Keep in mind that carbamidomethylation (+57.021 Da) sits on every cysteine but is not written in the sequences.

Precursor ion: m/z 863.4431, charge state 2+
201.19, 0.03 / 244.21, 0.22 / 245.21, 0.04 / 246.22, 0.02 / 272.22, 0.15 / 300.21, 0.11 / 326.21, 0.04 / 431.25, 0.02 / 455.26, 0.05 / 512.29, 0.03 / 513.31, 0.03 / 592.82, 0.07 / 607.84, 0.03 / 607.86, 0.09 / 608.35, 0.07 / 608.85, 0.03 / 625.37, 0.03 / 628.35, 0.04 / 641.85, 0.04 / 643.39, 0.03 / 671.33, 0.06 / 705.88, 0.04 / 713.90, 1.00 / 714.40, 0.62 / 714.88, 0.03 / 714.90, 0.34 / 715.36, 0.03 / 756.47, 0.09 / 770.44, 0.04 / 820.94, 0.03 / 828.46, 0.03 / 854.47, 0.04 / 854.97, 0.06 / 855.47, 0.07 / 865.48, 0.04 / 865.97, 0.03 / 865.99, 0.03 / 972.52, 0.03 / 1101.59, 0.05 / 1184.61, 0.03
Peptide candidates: {"WLPDLETDIRQDPK": "very strong, 98%"}
Modifications: none
Precursor error: -1.0 ppm
Protein match: Vacuolar transporter chaperone complex subunit 2 (VTC2, P43585)
Protein positions: 543-556
Protein's organism: Saccharomyces cerevisiae
Measured neutral mass: 1724.872 Da
Cleavage: one end was not made by the enzyme
Fragment matches: y(12)++ at 713.90; y(2)+ at 244.21; a(2)+ at 272.22; b(2)+ at 300.21; y(10)++ at 607.86; y(6)+ at 756.47; b(7)+ at 855.47; y(9)+ at 1101.59; y(13)++ at 770.44; y(8)+ at 972.52; y(5)+ at 643.39; b(4)+ at 512.29

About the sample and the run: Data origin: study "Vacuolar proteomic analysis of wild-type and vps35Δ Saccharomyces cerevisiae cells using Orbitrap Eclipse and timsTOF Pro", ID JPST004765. The material is from Saccharomyces cerevisiae. Recorded for this sample: strain: BY4741; material: isolated vacuoles; genotype: vps35 deletion; time: stationary phase. For digestion, trypsin was used. Low-resolution MS/MS; allow 0.5 m/z on fragment masses.